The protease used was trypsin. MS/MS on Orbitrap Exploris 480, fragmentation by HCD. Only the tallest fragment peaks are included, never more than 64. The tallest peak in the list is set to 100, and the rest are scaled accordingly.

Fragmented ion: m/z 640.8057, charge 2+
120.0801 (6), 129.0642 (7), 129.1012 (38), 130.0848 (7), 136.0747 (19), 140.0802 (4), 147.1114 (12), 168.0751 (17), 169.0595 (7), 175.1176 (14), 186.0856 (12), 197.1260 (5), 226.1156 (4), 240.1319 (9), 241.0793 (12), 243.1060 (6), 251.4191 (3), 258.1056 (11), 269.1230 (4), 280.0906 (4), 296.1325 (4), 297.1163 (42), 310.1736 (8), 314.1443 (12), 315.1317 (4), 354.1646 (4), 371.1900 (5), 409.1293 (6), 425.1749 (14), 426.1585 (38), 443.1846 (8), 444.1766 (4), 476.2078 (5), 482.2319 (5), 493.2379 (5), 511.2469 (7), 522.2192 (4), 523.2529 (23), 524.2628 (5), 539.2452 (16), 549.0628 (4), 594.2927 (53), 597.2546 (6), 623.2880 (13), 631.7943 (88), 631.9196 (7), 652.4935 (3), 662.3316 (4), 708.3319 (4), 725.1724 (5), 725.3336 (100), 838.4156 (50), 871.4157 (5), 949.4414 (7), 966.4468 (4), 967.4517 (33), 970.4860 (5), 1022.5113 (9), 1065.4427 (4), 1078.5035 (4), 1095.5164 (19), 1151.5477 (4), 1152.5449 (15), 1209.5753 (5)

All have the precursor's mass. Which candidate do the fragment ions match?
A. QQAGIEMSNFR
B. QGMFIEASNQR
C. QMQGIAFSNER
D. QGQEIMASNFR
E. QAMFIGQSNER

D

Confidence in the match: 99%
Ions assigned: 175.12 y1 +R; 523.25 y4 +SNF; 594.29 y5 +A; 725.33 y6 +M; 838.42 y7 +I; 967.45 y8 +E; 1095.52 y9 +Q; 1152.54 y10 +G; 186.09 b2 +QG; 314.14 b3 +Q; 443.18 b4 +E; 354.16 y6-18^2+; 949.44 y8-18; 168.08 b2-18; 169.06 b2-17; 296.13 b3-18; 297.12 b3-17; 425.17 b4-18; 426.16 b4-17; 539.25 b5-17; 631.79 precursor-18^2+; 258.11 internal-QE; 371.19 internal-QEI; 120.08 immonium F
Further peaks fit a co-eluting peptide: KESYSIYVYK [z=2] - 147.11 y1; 310.17 y2; 871.42 b7; 970.49 b8; 1022.51 y8; 1151.55 y9